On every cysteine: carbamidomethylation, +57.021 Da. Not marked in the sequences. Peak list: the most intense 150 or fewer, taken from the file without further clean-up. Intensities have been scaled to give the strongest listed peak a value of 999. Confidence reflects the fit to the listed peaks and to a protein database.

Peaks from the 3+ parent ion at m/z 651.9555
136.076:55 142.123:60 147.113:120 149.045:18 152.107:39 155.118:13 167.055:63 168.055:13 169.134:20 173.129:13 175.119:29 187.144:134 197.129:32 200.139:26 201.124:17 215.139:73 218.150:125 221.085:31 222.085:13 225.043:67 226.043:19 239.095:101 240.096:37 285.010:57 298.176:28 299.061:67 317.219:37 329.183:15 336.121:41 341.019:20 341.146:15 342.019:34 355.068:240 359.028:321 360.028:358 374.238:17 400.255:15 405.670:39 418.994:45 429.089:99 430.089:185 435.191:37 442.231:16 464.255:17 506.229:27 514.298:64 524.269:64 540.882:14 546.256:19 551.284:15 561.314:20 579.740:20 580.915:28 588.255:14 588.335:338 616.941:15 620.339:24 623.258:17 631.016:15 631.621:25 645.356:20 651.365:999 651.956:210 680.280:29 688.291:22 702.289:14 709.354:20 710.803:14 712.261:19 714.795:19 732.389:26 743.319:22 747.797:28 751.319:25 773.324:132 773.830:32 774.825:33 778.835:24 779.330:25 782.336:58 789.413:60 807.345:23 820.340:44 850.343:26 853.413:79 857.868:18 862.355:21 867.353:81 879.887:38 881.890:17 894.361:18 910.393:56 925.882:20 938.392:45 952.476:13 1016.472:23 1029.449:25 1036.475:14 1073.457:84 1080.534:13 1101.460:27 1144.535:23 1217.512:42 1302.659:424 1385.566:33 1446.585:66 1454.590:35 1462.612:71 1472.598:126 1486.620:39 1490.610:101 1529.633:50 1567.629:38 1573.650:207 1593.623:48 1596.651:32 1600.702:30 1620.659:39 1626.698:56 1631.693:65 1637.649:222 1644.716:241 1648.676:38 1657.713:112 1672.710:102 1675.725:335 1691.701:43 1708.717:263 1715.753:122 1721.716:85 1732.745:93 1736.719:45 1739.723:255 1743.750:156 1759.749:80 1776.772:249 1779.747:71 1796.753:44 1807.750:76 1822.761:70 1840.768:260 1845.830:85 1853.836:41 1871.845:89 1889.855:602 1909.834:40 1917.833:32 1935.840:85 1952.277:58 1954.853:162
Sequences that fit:
1. LTTAQQEGAYGSGTSM(+15.99)VAK with a calcium ion in place of two protons (+37.947 Da); the site is not settled - fairly confident, 90%
Source protein: PDGLE domain-containing protein (NCAV_0486, A0A2K5APZ8)
Assignments: 147.113 y1, 218.150 y2, 317.219 y3, 464.255 y4, 551.284 y5, 709.354 y7, 853.413 y9, 1016.472 y10, 1144.535 y12, 1567.629 y15, 1739.723 y17, 1840.768 y18, 215.139 b2, 867.353 b8, 938.392 b9, 1101.460 b10, 1490.610 b15, 1637.649 b16, 1736.719 b17, 1807.750 b18, 200.139 y2-H2O, 201.124 y2-NH3, 400.255 y4-CH4SO, 588.335 y6-CH4SO, 645.356 y7-CH4SO, 732.389 y8-CH4SO, 789.413 y9-CH4SO, 952.476 y10-CH4SO, 1080.534 y12-CH4SO, 1620.659 y16-H2O, 1675.725 y17-CH4SO, 1721.716 y17-H2O, 1776.772 y18-CH4SO, 1822.761 y18-H2O, 197.129 b2-H2O, 298.176 b3-H2O, 1385.566 b14-H2O, 1472.598 b15-H2O, 1573.650 b16-CH4SO, 1672.710 b17-CH4SO, 1743.750 b18-CH4SO, 187.144 a2, 910.393 a9, 1073.457 a10, 1462.612 a15, 1708.717 a17, 1779.747 a18, 651.956 prec^3, 336.121 internal TSM(+15.99), 435.191 internal TSM(+15.99)V, 136.076 immonium Y

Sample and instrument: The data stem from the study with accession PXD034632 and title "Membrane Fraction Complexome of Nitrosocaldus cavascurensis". The specimen is from Candidatus Nitrosocaldus cavascurensis. Sample conditions: material: cell membrane fraction; medium: freshwater medium with 1 mM ammonium chloride and 1 mM pyruvate; setting: bioreactor batch culture at 68 °C, pH 7.0; extract: n-dodecyl-beta-D-maltoside solubilized membrane proteins, blue-native PAGE gel bands. The protein sample was treated with trypsin for digestion. Mass spectrometer: Q Exactive HF. Where isotope peaks gave a fragment's charge, it was converted to its singly charged m/z.